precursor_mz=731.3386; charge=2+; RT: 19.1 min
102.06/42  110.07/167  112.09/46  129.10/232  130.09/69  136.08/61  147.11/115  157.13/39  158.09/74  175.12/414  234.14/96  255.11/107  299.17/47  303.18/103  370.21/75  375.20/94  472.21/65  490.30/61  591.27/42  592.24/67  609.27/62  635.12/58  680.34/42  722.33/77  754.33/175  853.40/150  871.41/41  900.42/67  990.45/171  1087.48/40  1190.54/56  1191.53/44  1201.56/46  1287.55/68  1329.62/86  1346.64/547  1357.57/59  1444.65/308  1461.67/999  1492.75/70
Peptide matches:
- DRAEHVYSEAER, probability 99%
Calculated monoisotopic mass: 1460.6644 Da | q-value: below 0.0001 | Neutral mass: 1460.663 Da | Order not shown by the fragments: A3-E4, S8-E9, A10-E11
Peak labels: immonium E 102.06 | immonium H 110.07 | immonium R-NH3 112.09 | immonium Y 136.08 | y1-NH3 158.09 | y1 175.12 | b2-NH3 255.11 | y3 375.20 | b4 472.21 | y5 591.27 | b5-NH3 592.24 | b5 609.27 | p-H2O++ 722.33 | y6 754.33 | y7 853.40 | b7 871.41 | y8 990.45 | b9 1087.48 | y10 1190.54 | b11 1287.55 | y11-NH3 1329.62 | y11 1346.64 | p 1461.67

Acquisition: The biological source of the sample is Schistosoma mansoni. Sample conditions: material: male posterior third (back end); time: adult, 45 days after mouse infection; sex: male. Enzyme: trypsin.